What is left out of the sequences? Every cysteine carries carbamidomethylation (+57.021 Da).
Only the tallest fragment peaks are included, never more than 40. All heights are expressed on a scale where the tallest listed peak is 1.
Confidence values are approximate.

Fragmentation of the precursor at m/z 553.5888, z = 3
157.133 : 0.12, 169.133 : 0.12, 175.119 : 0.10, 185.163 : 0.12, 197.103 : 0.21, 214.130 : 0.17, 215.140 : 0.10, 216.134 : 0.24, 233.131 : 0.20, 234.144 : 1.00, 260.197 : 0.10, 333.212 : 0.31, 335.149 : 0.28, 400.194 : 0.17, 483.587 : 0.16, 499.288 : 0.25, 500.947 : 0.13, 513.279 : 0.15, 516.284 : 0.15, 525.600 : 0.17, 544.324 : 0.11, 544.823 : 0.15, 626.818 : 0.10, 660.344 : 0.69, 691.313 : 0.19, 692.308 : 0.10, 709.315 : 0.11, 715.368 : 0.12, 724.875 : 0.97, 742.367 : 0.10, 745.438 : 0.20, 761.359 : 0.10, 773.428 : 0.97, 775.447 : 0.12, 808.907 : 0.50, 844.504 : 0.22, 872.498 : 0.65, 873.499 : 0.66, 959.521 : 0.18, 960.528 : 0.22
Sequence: M[+15.9949]LQALHEQEIDCR
Chance of being right: 0.90
Alternatives: none in contention
Modifications: oxidation on M1; Formula: C67H111N21O24S2; Calculated monoisotopic mass: 1657.7552 Da; Matched intensity: 8%; Cleavages seen: 3 of 12; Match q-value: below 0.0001; Measured neutral mass: 1657.745 Da
Interpreted peaks: y1 at 175.119 | a2 at 233.131 | y2 at 335.149 | y11-NH3++ at 691.313 | y5 at 692.308
Probably mixed in: RQDLFIVSK (2+), giving y2 at 234.144 | y3 at 333.212 | b3 at 400.194 | b4 at 513.279 | b5 at 660.344 | b6 at 773.428 | b7 at 872.498

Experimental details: Sample from Cricetulus griseus. Conditions of this sample: strain: CHO-K1 (monoclonal antibody producing); material: cells; medium: SFM-II; treatment: temperature shift to 31 °C. The digestion used trypsin. The instrument was Orbitrap Eclipse, and the fragmentation method was HCD.